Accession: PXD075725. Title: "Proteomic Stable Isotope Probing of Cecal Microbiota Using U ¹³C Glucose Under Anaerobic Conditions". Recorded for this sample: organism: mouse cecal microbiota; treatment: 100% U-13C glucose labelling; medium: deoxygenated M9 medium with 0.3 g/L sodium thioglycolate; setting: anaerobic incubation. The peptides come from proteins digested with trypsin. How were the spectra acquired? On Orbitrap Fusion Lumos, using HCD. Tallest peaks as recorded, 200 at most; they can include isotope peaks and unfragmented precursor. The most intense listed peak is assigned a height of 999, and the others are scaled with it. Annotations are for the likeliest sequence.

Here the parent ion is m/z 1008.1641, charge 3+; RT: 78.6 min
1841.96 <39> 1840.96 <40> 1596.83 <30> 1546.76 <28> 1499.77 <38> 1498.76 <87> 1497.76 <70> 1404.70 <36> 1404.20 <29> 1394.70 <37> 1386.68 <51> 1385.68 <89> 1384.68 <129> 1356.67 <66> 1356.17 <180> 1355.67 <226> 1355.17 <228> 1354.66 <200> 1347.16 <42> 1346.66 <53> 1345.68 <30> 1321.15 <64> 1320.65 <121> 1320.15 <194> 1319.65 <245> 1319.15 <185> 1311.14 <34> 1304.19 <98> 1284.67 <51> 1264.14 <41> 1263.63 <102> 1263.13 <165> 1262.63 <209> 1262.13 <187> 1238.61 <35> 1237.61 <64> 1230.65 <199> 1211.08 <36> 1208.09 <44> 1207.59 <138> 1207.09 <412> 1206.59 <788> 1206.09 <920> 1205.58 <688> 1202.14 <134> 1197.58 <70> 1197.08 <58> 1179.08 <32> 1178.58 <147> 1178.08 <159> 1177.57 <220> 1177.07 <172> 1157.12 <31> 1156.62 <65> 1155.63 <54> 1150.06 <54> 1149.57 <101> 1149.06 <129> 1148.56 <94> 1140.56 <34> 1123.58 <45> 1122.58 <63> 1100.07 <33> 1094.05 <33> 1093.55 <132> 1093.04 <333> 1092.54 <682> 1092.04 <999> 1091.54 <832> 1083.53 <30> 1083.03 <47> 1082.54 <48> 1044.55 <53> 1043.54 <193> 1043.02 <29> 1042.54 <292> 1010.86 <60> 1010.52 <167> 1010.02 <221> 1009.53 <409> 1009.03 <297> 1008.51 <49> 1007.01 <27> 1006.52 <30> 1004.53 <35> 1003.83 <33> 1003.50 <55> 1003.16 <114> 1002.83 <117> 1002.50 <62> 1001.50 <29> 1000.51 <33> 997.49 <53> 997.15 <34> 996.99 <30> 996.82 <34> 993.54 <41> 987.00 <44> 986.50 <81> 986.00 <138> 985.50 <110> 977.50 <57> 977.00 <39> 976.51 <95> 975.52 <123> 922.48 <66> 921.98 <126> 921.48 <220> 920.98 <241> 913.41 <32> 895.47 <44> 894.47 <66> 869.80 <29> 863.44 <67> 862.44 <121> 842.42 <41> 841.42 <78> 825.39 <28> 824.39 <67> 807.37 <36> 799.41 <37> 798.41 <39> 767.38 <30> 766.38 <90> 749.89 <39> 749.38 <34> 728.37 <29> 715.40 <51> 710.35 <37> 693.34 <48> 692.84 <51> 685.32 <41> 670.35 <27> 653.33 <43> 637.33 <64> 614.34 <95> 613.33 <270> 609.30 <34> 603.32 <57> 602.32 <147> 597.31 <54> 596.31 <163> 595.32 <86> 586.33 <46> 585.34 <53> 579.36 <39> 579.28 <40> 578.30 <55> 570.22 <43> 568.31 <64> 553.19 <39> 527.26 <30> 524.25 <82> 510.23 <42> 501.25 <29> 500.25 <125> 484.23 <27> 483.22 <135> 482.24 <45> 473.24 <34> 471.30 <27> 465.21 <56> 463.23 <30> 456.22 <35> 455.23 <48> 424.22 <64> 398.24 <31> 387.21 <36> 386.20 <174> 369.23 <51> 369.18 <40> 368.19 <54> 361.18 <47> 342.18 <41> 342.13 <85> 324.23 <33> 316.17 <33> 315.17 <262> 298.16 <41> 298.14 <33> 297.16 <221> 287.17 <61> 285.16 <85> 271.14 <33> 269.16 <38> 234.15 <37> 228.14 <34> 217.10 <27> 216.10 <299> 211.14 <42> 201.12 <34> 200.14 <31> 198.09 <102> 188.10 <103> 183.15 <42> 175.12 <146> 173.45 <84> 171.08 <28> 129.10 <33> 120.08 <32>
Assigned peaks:
  120.08 F immonium
  175.12 y1+
  188.10 a2+
  198.09 b2-H2O+
  200.14 internal NL-CO
  201.12 internal TV
  216.10 b2+
  217.10 b2+ isotope
  228.14 internal NL
  285.16 internal VAN
  287.17 a3+
  297.16 b3-H2O+
  298.14 b3-NH3+
  298.16 b3-H2O+ isotope
  315.17 b3+
  316.17 b3+ isotope
  342.13 internal PDE
  342.18 internal NLGG
  361.18 y3+
  368.19 b4-H2O+
  369.18 b4-NH3+
  386.20 b4+
  387.21 b4+ isotope
  398.24 internal VANL
  473.24 internal EPFV
  482.24 b5-H2O+
  483.22 b5-NH3+
  484.23 b5-NH3+ isotope
  500.25 b5+
  501.25 b5+ isotope
  524.25 y4+
  585.34 a6+
  595.32 b6-H2O+
  596.31 b6-NH3+
  597.31 b6-NH3+ isotope
  613.33 b6+
  614.34 b6+ isotope
  637.33 y5+
  653.33 b7-NH3+
  670.35 b7+
  685.32 internal PDEPFV
  692.84 y11++
  693.34 y11++ isotope
  710.35 b8-NH3+
  749.38 y12++
  749.89 y12++ isotope
  766.38 y6+
  767.38 y6+ isotope
  824.39 b9-NH3+
  825.39 b9-NH3+ isotope
  841.42 b9+
  842.42 b9+ isotope
  894.47 y7+
  895.47 y7+ isotope
  920.98 y15++
  921.48 y15++ isotope
  921.98 y15++ 2nd isotope
  922.48 y15++ 3rd isotope
  975.52 y8-H2O+
  976.51 y8-H2O+ isotope
  977.00 y16-NH3++
  977.50 y16-NH3++ isotope
  985.50 y16++
  986.00 y16++ isotope
  986.50 y16++ 2nd isotope
  987.00 y16++ 3rd isotope
  993.54 y8+
  1002.50 prec-NH3+++
  1002.83 prec-NH3+++ isotope
  1003.16 prec-NH3+++ 2nd isotope
  1003.50 prec-NH3+++ 3rd isotope
  1043.02 y17++
  1082.54 y18-H2O++
  1083.03 y18-H2O++ isotope
  1083.53 y18-H2O++ 2nd isotope
  1091.54 y18++
  1092.04 y18++ isotope
  1092.54 y18++ 2nd isotope
  1093.04 y18++ 3rd isotope
  1122.58 y9+
  1123.58 y9+ isotope
  1148.56 y19++
  1149.06 y19++ isotope
  1149.57 y19++ 2nd isotope
  1150.06 y19++ 3rd isotope
  1177.07 y20++
  1177.57 y20++ isotope
  1178.08 y20++ 2nd isotope
  1178.58 y20++ 3rd isotope
  1197.08 y21-NH3++
  1197.58 y21-NH3++ isotope
  1205.58 y21++
  1206.09 y21++ isotope
  1206.59 y21++ 2nd isotope
  1207.09 y21++ 3rd isotope
  1237.61 y10+
  1238.61 y10+ isotope
  1262.13 y22++
  1262.63 y22++ isotope
  1263.13 y22++ 2nd isotope
  1263.63 y22++ 3rd isotope
  1319.15 y23++
  1319.65 y23++ isotope
  1320.15 y23++ 2nd isotope
  1320.65 y23++ 3rd isotope
  1354.66 y24++
  1355.17 y24++ isotope
  1355.67 y24++ 2nd isotope
  1356.17 y24++ 3rd isotope
  1384.68 y11+
  1385.68 y11+ isotope
  1386.68 y11+ 2nd isotope
  1404.20 y25++
  1404.70 y25++ isotope
  1497.76 y12+
  1498.76 y12+ isotope
  1499.77 y12+ 2nd isotope
  1596.83 y13+
  1840.96 y15+
  1841.96 y15+ isotope
Best hit: NTVANLGGNPDEPFVIFDEVKELYADR
Certainty: 99%
Alternatives: none
Formula: C135H204N34O45; Error: -0.5 ppm; Share of listed intensity explained: 75%; Backbone bonds with an ion: 23 of 26; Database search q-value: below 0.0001; Precursor neutral mass: 3021.470 Da; Order taken from the database: N1-T2, P13-F14, A25-D26